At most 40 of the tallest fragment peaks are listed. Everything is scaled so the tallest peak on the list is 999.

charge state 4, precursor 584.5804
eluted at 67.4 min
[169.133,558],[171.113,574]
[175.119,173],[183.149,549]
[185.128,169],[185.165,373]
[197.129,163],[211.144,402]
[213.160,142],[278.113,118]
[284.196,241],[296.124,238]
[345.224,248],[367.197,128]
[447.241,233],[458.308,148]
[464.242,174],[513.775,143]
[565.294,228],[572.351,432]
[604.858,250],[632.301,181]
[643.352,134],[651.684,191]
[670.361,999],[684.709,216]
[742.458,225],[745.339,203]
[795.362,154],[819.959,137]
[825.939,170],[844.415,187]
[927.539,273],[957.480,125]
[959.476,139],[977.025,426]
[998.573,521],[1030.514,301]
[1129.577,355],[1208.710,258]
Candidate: VALVGDAAHGVHPIAGQGLNLGLR, 99%
Modified residues: none
Elemental formula: C103H171N33O29
Precursor mass error: +0.2 ppm
Matched intensity: 56%
Backbone bonds with an ion: 13 of 23
Source protein: 2-octaprenyl-3-methyl-6-methoxy-1,4-benzoquinol hydroxylase / 2-octaprenyl-6-methoxyphenol hydroxylase (Pden_2670, A1B5G3)
Organism: Paracoccus denitrificans
Measured neutral mass: 2334.292 Da
Order taken from the database: V1-A2, G5-A8, H9-H12, P13-I14, G16-Q17, G22-L23
Peak assignments: 171.113 = b2; 175.119 = y1; 183.149 = internal-PI-CO; 185.128 = internal-AL; 185.165 = internal-LV-CO; 211.144 = internal-PI; 213.160 = internal-LV; 284.196 = b3; 345.224 = y3; 458.308 = y4; 572.351 = y5; 604.858 = y12(2+); 651.684 = y20(3+); 684.709 = y21(3+); 742.458 = y7; 819.959 = y16(2+); 825.939 = b18(2+); 927.539 = y9; 977.025 = y20(2+); 998.573 = y10; 1208.710 = y12

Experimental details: Sampled organism(s): Paracoccus denitrificans SD1. The sample: material: cells. The digest was prepared with trypsin. Acquisition details: instrument Orbitrap Exploris 480, fragmentation HCD.